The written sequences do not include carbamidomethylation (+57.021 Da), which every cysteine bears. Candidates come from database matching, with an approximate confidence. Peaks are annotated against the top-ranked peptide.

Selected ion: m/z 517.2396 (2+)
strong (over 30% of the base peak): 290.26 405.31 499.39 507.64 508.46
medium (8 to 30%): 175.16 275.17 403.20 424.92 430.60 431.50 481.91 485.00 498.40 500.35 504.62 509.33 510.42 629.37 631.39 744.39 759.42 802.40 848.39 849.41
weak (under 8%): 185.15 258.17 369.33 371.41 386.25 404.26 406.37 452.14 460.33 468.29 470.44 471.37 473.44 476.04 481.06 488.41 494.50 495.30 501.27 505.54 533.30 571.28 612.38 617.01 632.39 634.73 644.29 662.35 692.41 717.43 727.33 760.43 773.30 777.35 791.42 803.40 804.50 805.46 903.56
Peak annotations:
y1	175.16
y2	290.26
y3	405.31
y5	631.39
y6	759.42
b2	275.17
b3	403.20
b5	629.37
b6	744.39
b2-NH3	258.17
b3-NH3	386.25
b5-NH3	612.38
b6-NH3	727.33
parent-H2O 2+	508.46
b3 isotope	404.26
y3 isotope	406.37
y5 isotope	632.39
y6 isotope	760.43
Likeliest peptide: CNQLIDDR, firm, 99%
Mass error: -1.2 ppm
Matched intensity: 40%
Bonds covered: 5 of 7
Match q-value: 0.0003
Protein's organism: Magallana gigas
Stretches of unproven order: C1-N2

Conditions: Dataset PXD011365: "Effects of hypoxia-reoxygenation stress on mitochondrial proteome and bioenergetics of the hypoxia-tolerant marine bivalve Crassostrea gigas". Derived from Magallana gigas. The protein sample was treated with trypsin for digestion. Fragment m/z values are accurate only to about 0.5.